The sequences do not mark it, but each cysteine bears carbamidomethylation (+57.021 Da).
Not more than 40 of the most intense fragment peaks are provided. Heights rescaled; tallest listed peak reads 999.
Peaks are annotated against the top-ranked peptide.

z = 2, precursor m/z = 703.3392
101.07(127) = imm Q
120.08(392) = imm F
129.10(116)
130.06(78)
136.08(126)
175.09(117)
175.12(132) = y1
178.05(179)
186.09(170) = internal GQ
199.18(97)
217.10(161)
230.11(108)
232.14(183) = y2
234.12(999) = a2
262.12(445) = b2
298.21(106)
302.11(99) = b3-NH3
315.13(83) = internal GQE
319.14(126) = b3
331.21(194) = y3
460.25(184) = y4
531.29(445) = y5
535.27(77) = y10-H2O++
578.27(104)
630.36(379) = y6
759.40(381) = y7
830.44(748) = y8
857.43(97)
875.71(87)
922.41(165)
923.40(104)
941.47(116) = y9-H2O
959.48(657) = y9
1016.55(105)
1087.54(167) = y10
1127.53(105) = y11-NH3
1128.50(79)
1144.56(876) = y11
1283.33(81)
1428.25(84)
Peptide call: NFGQEAEVAEVGR [0.99]
Mods: none; Elemental formula: C59H92N18O22; Theoretical neutral mass: 1404.6634 Da; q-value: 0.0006

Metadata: Metaproteomics of free-living bacterioplankton (0.2–3 µm) during a North Sea spring phytoplankton bloom, sampled at 7 am and 9 pm on three consecutive days to resolve semi-diurnal changes, plus single morning samples six days before and four days after to capture longer-term changes. Each filter was analysed in replicate by gel fractionation LC-MS/MS. Conditions of this sample: organism: bacterioplankton community (unclassified bacteria); material: seawater, 0.2-3 µm filter fraction (free-living bacteria); setting: coastal North Sea, 1 m depth, spring phytoplankton bloom; time: sampling day 7; time of day: 9 pm (late); fraction: gel slice 20. The enzyme used for digestion was trypsin. The mass spectrometer used was Q Exactive, with HCD as the fragmentation method.